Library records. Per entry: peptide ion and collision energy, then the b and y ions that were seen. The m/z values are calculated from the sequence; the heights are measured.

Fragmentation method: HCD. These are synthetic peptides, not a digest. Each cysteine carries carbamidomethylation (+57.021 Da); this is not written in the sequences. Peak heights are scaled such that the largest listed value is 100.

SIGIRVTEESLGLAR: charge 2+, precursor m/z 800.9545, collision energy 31
175.12 : 100 [y1];
201.12 : 24 [b2];
246.16 : 9 [y2];
258.14 : 24 [b3];
371.23 : 33 [b4];
527.33 : 13 [b5];
529.35 : 10 [y5];
615.84 : 8 [y11(2+)];
616.38 : 50 [y6];
621.84 : 6 [b12(2+)];
745.42 : 50 [y7];
757.44 : 8 [y14(2+)];
856.49 : 41 [b8];
975.51 : 53 [y9];
985.53 : 47 [b9];
1072.56 : 11 [b10];
1074.58 : 54 [y10];
1242.67 : 39 [b12];
1355.75 : 10 [b13];
1426.79 : 40 [b14]

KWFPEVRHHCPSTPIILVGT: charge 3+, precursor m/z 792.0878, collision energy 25
120.07 : 7 [y1];
177.09 : 7 [y2];
276.16 : 6 [y3];
389.24 : 4 [y4];
462.25 : 4 [b3];
689.34 : 4 [b10(2+)];
831.90 : 11 [b13(2+)];
936.97 : 76 [b15(2+)];
993.51 : 100 [b16(2+)];
1050.05 : 84 [b17(2+)];
1099.59 : 16 [b18(2+)];
1128.10 : 5 [b19(2+)]

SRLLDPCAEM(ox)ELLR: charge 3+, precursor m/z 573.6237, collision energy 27
175.12 : 11 [y1];
244.14 : 1 [b2];
288.20 : 13 [y2];
293.17 : 3 [b5(2+)];
339.19 : 5 [y5(2+)];
341.70 : 9 [b6(2+)];
357.22 : 1 [b3];
401.29 : 9 [y3];
403.71 : 5 [y6(2+)];
421.71 : 12 [b7(2+)];
439.23 : 5 [y7(2+)];
457.23 : 13 [b8(2+)];
470.31 : 16 [b4];
519.24 : 2 [y8(2+)];
521.75 : 6 [b9(2+)];
530.33 : 20 [y4];
567.77 : 37 [y9(2+)];
585.34 : 100 [b5];
595.27 : 4 [b10(2+)];
625.28 : 3 [y10(2+)];
659.79 : 4 [b11(2+)];
677.37 : 32 [y5];
682.39 : 13 [b6];
716.33 : 1 [b12(2+)];
806.41 : 38 [y6];
842.42 : 20 [b7];
877.44 : 45 [y7];
913.46 : 12 [b8];
1037.48 : 5 [y8];
1042.50 : 6 [b9];
1318.58 : 1 [b11]

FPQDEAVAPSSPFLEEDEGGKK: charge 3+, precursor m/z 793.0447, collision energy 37
147.11 : 15 [y1];
245.13 : 92 [b2];
275.21 : 21 [y2];
332.23 : 19 [y3];
373.19 : 17 [b3];
389.25 : 67 [y4];
488.21 : 26 [b4];
502.75 : 3 [y9(2+)];
518.29 : 70 [y5];
576.28 : 5 [y10(2+)];
617.26 : 28 [b5];
624.81 : 30 [y11(2+)];
633.32 : 50 [y6];
668.33 : 6 [y12(2+)];
688.29 : 64 [b6];
760.37 : 19 [y14(2+)];
762.36 : 60 [y7];
787.36 : 58 [b7];
795.89 : 3 [y15(2+)];
858.40 : 78 [b8];
891.41 : 100 [y8];
1004.49 : 90 [y9];
1042.48 : 3 [b10];
1129.52 : 6 [b11];
1151.56 : 45 [y10];
1248.61 : 58 [y11];
1335.64 : 9 [y12];
1422.67 : 11 [y13];
1519.73 : 13 [y14]

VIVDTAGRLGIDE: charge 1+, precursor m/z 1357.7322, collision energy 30
213.16 : 5 [b2];
528.30 : 4 [b5];
546.28 : 4 [y5];
599.34 : 4 [b6];
702.38 : 4 [y6];
759.40 : 4 [y7];
812.46 : 17 [b8];
830.44 : 6 [y8];
925.55 : 3 [b9];
931.48 : 100 [y9];
1046.51 : 6 [y10];
1095.65 : 4 [b11];
1210.68 : 98 [b12]

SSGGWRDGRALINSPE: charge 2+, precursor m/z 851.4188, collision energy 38
148.06 : 10 [y1];
175.07 : 4 [b2];
245.11 : 100 [y2];
289.11 : 4 [b4];
332.15 : 10 [y3];
480.23 : 9 [b9(2+)];
515.74 : 4 [b10(2+)];
631.29 : 5 [b6];
685.85 : 5 [b13(2+)];
746.32 : 14 [b7];
764.39 : 4 [y14(2+)];
777.89 : 4 [b15(2+)];
956.52 : 8 [y9];
1071.54 : 7 [y10];
1413.72 : 6 [y12]

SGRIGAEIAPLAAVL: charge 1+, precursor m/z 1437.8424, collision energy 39
145.06 : 14 [b2];
301.16 : 47 [b3];
583.38 : 14 [y6];
671.35 : 100 [b7];
784.43 : 21 [b8];
855.47 : 15 [b9];
1207.68 : 8 [b13]

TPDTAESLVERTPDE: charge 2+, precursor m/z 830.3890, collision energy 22
199.11 : 5 [b2];
314.13 : 10 [b3];
360.14 : 100 [y3];
415.18 : 15 [b4];
461.19 : 47 [y4];
486.22 : 20 [b5];
615.26 : 26 [b6];
617.29 : 38 [y5];
650.82 : 13 [b12(2+)];
699.35 : 4 [b13(2+)];
702.29 : 12 [b7];
731.34 : 4 [y13(2+)];
746.33 : 61 [y6];
756.86 : 61 [b14(2+)];
779.87 : 29 [y14(2+)];
815.38 : 25 [b8];
845.40 : 54 [y7];
914.45 : 32 [b9];
958.48 : 19 [y8];
1043.49 : 22 [b10];
1045.52 : 42 [y9];
1174.56 : 32 [y10];
1199.59 : 33 [b11];
1245.60 : 16 [y11];
1300.64 : 79 [b12];
1346.64 : 11 [y12]

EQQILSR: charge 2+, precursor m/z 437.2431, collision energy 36
175.12 : 54 [y1];
258.11 : 7 [b2];
262.15 : 70 [y2];
375.24 : 100 [y3];
386.17 : 2 [b3];
488.32 : 59 [y4];
616.38 : 66 [y5];
744.44 : 2 [y6]

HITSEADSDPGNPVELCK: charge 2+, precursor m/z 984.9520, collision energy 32
147.11 : 7 [y1];
251.15 : 87 [b2];
307.14 : 32 [y2];
352.20 : 10 [b3];
420.23 : 21 [y3];
549.27 : 20 [y4];
568.27 : 15 [b5];
612.76 : 2 [b12(2+)];
639.31 : 10 [b6];
661.29 : 5 [b13(2+)];
745.39 : 56 [y6];
754.34 : 16 [b7];
841.37 : 4 [b8];
859.43 : 5 [y7];
916.46 : 4 [y8];
956.40 : 62 [b9];
1013.51 : 100 [y9];
1110.47 : 5 [b11];
1128.54 : 5 [y10];
1215.57 : 11 [y11];
1224.51 : 31 [b12];
1330.59 : 7 [y12];
1401.63 : 10 [y13];
1420.63 : 5 [b14];
1530.67 : 4 [y14];
1549.68 : 4 [b15];
1617.71 : 7 [y15];
1662.76 : 4 [b16];
1718.75 : 29 [y16];
1831.84 : 3 [y17]

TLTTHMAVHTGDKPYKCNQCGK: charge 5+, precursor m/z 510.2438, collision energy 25
147.11 : 9 [y1];
204.13 : 13 [y2];
215.14 : 100 [b2];
364.16 : 12 [y3];
385.51 : 16 [y9(3+)];
428.22 : 10 [b8(2+)];
496.75 : 16 [b9(2+)];
519.24 : 26 [y13(3+)];
564.92 : 17 [y14(3+)];
577.76 : 38 [y9(2+)];
621.63 : 30 [y16(3+)];
641.81 : 17 [y10(2+)];
665.31 : 35 [y17(3+)];
710.99 : 43 [y18(3+)];
727.83 : 18 [y12(2+)];
778.35 : 43 [y13(2+)];
778.36 : 43 [y20(3+)]